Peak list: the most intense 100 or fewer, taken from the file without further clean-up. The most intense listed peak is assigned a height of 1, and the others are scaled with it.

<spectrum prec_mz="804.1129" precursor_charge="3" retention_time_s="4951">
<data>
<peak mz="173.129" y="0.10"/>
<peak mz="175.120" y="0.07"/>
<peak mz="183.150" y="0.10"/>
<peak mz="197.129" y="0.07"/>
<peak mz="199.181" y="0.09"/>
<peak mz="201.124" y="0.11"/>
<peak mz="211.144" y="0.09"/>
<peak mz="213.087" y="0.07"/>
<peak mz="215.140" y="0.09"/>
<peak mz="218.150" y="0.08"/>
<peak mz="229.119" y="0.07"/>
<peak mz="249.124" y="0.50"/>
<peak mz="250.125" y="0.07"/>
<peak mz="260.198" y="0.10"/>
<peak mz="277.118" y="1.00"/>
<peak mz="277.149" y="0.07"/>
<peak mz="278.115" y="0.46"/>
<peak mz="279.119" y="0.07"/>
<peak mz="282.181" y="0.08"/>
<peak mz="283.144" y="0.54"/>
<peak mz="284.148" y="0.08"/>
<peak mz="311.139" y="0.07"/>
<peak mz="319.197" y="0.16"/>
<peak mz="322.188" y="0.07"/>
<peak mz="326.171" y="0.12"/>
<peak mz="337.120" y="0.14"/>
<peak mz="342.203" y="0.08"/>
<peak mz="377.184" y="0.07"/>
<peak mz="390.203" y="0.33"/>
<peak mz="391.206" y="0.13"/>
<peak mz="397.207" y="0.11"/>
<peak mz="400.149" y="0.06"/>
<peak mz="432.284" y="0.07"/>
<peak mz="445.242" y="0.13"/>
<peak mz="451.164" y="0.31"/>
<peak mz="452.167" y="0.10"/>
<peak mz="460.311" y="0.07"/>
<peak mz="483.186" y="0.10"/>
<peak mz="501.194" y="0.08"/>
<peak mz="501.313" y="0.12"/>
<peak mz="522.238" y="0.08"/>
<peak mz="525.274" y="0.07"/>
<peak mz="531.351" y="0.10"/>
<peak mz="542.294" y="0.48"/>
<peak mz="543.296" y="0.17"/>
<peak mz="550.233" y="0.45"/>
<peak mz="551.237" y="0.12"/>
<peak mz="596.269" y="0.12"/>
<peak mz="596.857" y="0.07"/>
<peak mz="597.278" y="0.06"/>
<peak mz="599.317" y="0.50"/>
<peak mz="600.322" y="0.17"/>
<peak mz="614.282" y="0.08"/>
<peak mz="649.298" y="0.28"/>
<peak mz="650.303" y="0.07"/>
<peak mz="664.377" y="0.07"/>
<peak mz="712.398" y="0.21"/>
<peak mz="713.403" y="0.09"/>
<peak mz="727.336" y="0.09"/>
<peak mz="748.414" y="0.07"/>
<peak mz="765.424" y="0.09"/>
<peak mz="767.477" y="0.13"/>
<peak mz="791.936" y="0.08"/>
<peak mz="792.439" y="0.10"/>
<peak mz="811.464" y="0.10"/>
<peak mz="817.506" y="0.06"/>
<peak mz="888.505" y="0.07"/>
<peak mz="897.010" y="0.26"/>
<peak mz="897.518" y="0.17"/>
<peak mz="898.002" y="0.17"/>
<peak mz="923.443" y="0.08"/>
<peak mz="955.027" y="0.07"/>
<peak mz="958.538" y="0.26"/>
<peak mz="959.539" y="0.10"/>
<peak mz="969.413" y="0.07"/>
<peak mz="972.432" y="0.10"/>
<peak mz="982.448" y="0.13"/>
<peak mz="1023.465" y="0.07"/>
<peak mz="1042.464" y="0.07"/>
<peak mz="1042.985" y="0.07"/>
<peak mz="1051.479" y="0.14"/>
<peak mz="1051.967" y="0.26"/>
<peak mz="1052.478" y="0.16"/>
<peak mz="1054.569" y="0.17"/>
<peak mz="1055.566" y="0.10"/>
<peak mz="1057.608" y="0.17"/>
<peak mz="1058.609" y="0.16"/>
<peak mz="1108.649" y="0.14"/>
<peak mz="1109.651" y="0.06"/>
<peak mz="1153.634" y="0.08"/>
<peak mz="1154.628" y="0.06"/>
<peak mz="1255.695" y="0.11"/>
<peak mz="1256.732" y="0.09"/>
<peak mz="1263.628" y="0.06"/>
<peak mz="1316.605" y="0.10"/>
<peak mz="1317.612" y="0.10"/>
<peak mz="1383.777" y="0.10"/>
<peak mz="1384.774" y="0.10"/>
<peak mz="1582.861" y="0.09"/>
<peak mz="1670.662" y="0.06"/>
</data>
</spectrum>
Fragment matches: y2 260.198 | y4 460.311 | y5 531.351 | y7 767.477 | y10 1108.649 | y12 1383.777 | y14 1582.861 | y14 2+ 791.936 | y16 2+ 897.010 | b2 277.118 | b3 390.203 | y16-NH3 2+ 888.505 | a2 249.124 | internal-PLA 282.181 | internal-IDP 326.171 | internal-LID 342.203 | internal-DPLA 397.207 | a2 iso1 250.125 | b3 iso1 391.206 | y14 2+ iso1 792.439 | y16 2+ iso1 897.518 | y10 iso1 1109.651 | y12 iso1 1384.774
Candidate: FELIDPLAQQFNNLHVASILK
Est. probability: 0.99
Formula: C112H176N28O31
Monoisotopic mass: 2409.3056 Da
Share of listed intensity explained: 28%
Bond coverage: 10 of 20
Measured neutral mass: 2409.317 Da
Order taken from the database: F1-E2, I4-D5, P6-L7, A8-Q9, Q10-F11, N12-L14, H15-V16, S18-I19, L20-K21

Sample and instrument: Proteolytic enzyme: trypsin. Dissociation method: HCD.